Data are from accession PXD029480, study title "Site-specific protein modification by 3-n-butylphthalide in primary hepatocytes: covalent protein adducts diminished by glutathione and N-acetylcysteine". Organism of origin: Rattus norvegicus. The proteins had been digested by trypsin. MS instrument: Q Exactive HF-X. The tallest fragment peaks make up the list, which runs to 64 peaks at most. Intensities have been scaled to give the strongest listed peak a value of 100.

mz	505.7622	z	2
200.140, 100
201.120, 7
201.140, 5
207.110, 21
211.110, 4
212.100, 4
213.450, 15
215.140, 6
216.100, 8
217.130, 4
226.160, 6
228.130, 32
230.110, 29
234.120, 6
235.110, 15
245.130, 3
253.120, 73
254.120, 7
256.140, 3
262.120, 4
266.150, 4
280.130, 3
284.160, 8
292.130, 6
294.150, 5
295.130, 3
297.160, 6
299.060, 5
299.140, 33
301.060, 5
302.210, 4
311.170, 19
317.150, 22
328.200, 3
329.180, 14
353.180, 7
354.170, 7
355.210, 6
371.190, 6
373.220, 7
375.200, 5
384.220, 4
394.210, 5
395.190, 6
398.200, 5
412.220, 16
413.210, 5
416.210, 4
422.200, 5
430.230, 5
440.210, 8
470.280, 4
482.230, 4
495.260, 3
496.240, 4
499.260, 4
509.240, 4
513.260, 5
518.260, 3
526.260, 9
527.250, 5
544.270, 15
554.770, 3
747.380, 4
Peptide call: NITQSLTSF (98%)
Molecular formula: C44H71N11O16 | Mass error: +1.8 ppm | Intensity explained: 47% | Backbone bonds with an ion: 5 of 8 | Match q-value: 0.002 | Precursor neutral mass: 1009.510 Da | Order not shown by the fragments: N1-I2, Q4-S5, S8-F9
Peaks accounted for:
| m/z | ion |
|---|---|
| 253.120 | y2 |
| 354.170 | y3 |
| 228.130 | b2 |
| 329.180 | b3 |
| 544.270 | b5 |
| 235.110 | y2-H2O |
| 211.110 | b2-NH3 |
| 311.170 | b3-H2O |
| 440.210 | b4-NH3 |
| 526.260 | b5-H2O |
| 527.250 | b5-NH3 |
| 200.140 | a2 |
| 215.140 | IT internal |
| 430.230 | ITQS internal |